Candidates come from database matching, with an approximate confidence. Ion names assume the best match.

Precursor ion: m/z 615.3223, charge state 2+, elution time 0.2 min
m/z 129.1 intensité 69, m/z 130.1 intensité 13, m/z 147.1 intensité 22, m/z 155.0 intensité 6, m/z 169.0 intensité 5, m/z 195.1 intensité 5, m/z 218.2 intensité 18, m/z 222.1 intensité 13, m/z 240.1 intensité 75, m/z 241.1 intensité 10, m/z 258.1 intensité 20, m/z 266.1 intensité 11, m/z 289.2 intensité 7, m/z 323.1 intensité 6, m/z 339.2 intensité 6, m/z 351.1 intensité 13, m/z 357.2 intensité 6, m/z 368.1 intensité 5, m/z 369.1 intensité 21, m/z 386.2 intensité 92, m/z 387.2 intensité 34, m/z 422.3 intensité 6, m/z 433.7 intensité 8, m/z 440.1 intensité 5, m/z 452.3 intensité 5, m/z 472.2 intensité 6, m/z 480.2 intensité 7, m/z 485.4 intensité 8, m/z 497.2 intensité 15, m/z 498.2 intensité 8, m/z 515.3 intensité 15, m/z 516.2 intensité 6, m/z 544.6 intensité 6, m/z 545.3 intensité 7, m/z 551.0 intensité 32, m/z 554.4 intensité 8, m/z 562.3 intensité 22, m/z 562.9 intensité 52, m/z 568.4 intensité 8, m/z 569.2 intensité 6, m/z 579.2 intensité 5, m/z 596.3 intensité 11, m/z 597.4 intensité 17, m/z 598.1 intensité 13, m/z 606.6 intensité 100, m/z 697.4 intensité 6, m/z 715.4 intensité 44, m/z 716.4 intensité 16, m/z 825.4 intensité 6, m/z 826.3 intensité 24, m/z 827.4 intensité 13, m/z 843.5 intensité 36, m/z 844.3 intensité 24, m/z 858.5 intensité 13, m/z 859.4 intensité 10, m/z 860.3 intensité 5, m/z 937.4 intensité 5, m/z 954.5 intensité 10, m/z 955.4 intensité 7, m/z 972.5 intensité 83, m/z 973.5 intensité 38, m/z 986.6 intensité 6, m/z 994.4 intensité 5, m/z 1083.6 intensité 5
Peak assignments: 129.1 [y_1-H2O], 147.1 [y_1], 218.2 [y_2], 240.1 [b_2-H2O], 258.1 [b_2], 289.2 [y_3], 369.1 [b_3-H2O], 386.2 [y_4], 422.3 [y_8^2+], 497.2 [b_4-H2O], 515.3 [b_4 or y_5], 551.0 [y_10^2+], 596.3 [b_5-H2O], 597.4 [b_5-NH3], 606.6 [precursor-H2O^2+], 715.4 [y_7], 716.4 [y_7 isotope], 825.4 [y_8-H2O], 826.3 [b_7-H2O], 827.4 [b_7-H2O isotope], 843.5 [y_8], 954.5 [y_9-H2O], 972.5 [y_9], 973.5 [y_9 isotope], 994.4 [b_9-H2O]
Interpretation: EKEQVTEPAAK, probability 0.99
Mass error: +0.1 ppm
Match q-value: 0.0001
Protein: Titin (TTN, Q8WZ42)
Order not fixed by the main ion series: V5-E7

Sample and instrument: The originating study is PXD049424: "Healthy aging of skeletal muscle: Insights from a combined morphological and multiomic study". Derived from Homo sapiens. Recorded for this sample: material: skeletal muscle biopsy; clinical group: healthy (no neuromuscular disorder); extract: whole tissue protein lysate, tryptic digest. For digestion, trypsin was used. How were the spectra acquired? On Orbitrap Fusion Lumos, using HCD. MS2 resolution: low (0.5 m/z tolerance).